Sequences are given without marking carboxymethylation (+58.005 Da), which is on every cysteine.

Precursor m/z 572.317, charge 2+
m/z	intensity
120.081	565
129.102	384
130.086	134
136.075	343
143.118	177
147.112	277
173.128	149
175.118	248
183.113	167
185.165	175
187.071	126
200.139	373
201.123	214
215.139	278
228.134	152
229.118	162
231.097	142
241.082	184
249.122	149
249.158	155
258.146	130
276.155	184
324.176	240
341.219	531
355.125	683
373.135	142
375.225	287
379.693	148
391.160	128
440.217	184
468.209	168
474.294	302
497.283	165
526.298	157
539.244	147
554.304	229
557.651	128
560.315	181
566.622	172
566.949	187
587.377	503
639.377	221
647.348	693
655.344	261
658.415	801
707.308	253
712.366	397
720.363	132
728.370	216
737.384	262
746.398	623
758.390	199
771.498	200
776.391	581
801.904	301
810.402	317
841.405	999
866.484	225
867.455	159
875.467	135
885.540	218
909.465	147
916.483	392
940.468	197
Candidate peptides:
* EENLALVVEK (prob. 99%)
Formula: C50H86N12O18 | Calculated mass: 1142.6183 Da | Share of listed intensity explained: 28% | Bonds covered: 8 of 9 | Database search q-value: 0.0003 | Source protein: glutathione transferase (LOC100510917, A0A8D1U0W5) | Species: Sus scrofa | Precursor neutral mass: 1142.619 Da | Stretches of unproven order: none
Fragment annotation: 658.415 -> y6; 355.125 -> b3-H2O; 587.377 -> y5; 129.102 -> y1-H2O; 474.294 -> y4; 375.225 -> y3; 147.112 -> y1; 885.540 -> y8; 771.498 -> y7; 276.155 -> y2; 241.082 -> b2-H2O; 468.209 -> b4-H2O; 539.244 -> b5-H2O; 231.097 -> a2; 373.135 -> b3; 130.086 -> y1-NH3; 258.146 -> y2-H2O

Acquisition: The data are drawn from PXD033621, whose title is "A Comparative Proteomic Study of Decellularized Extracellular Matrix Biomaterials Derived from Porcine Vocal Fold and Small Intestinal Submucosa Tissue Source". Sample organism: Sus scrofa. Recorded for this sample: material: vocal fold; treatment: decellularized. The proteins underwent trypsin digestion. Spectra were acquired on Orbitrap Fusion.